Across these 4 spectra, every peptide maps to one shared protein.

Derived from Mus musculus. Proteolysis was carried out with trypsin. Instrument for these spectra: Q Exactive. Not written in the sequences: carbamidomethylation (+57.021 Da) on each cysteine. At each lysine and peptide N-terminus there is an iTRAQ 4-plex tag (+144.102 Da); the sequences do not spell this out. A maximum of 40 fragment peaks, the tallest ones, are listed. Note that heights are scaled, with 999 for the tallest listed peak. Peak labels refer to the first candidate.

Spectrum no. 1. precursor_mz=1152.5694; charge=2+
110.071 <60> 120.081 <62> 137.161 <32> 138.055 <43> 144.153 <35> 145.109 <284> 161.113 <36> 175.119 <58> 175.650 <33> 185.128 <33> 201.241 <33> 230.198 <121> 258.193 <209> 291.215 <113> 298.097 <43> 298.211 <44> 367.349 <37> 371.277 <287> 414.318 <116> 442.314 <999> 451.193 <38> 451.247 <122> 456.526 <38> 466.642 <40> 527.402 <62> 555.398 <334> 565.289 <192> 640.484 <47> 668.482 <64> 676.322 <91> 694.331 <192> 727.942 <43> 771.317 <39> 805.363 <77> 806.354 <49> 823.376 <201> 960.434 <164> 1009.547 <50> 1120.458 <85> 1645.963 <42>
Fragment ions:
291.215 → y1
451.247 → y2
565.289 → y3
694.331 → y4
823.376 → y5
960.434 → y6
1120.458 → y7
258.193 → b1
371.277 → b2
442.314 → b3
555.398 → b4
668.482 → b5
676.322 → y4-H2O
805.363 → y5-H2O
806.354 → y5-NH3
230.198 → a1
414.318 → a3
527.402 → a4
640.484 → a5
185.128 → int(LA)
298.097 → int(CH)
298.211 → int(LAL)
110.071 → H immonium
145.109 → intact tag
Sequences that fit: {"LLALLQDSWCHEENCK": "99%"}

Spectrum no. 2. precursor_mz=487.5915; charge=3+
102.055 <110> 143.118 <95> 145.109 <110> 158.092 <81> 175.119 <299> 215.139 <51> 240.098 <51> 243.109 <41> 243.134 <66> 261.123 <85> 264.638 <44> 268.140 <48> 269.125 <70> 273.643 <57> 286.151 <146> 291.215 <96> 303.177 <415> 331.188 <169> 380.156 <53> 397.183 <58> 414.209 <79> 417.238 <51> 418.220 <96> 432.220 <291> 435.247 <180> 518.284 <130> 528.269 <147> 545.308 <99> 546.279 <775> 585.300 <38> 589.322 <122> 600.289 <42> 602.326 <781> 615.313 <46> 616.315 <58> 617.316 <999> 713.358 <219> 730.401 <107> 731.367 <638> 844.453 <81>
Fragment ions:
175.119 → y1
303.177 → y2
432.220 → y3
545.308 → y4
602.326 → y5
731.367 → y6
844.453 → y7
331.188 → b1
418.220 → b2
546.279 → b3
617.316 → b4
730.401 → b5
158.092 → y1-NH3
286.151 → y2-NH3
414.209 → y3-H2O
585.300 → y5-NH3
713.358 → y6-H2O
528.269 → b3-H2O
600.289 → b4-NH3
518.284 → a3
589.322 → a4
215.139 → int(LE-CO)
243.134 → int(LE)
102.055 → E immonium
145.109 → intact tag
Sequences that fit: {"WSQALEGLEQR": "99%"}

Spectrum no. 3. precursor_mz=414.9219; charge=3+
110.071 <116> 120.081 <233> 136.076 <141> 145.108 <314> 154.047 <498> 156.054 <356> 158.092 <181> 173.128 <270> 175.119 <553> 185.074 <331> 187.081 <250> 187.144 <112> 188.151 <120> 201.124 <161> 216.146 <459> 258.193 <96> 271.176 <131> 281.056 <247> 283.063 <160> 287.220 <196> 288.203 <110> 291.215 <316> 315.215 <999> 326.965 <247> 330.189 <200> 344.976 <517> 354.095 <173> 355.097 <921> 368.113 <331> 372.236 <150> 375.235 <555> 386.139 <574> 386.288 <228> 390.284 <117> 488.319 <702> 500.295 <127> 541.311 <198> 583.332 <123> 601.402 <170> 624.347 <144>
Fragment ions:
175.119 → y1
288.203 → y2
375.235 → y3
488.319 → y4
601.402 → y5
216.146 → b1
315.215 → b2
541.311 → b4
158.092 → y1-NH3
271.176 → y2-NH3
624.347 → b5-H2O
188.151 → a1
287.220 → a2
145.108 → intact tag
Sequences that fit: {"AVPETLLSLR": "99%"}

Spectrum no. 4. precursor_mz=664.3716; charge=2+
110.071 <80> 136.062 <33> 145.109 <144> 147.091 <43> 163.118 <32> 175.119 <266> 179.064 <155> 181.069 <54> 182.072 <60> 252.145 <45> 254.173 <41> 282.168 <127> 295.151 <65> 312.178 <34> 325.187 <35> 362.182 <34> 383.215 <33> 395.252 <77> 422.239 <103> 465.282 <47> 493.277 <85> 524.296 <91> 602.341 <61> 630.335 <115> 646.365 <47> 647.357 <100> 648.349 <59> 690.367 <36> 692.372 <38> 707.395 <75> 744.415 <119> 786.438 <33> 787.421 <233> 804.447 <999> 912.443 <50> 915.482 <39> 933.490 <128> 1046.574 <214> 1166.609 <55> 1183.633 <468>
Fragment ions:
175.119 → y1
312.178 → y2
383.215 → y3
707.395 → y6
804.447 → y7
933.490 → y8
1046.574 → y9
282.168 → b1
395.252 → b2
524.296 → b3
295.151 → y2-NH3
690.367 → y6-NH3
787.421 → y7-NH3
915.482 → y8-H2O
254.173 → a1
325.187 → int(PVQ)
422.239 → int(PPVQ)
493.277 → int(PPVQA)
630.335 → int(PPVQAH)
110.071 → H immonium
145.109 → intact tag
Sequences that fit: {"HLEPPVQAHR": "99%"}

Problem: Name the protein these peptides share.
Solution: Prominin-2 (Prom2, Q3UUY6).

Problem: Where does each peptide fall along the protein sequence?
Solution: AVPETLLSLR (189-198), HLEPPVQAHR (282-291), LLALLQDSWCHEENCK (294-309), WSQALEGLEQR (401-411).

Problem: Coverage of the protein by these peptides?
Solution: Of the 835 residues in the protein, the peptides cover 47, or 6%.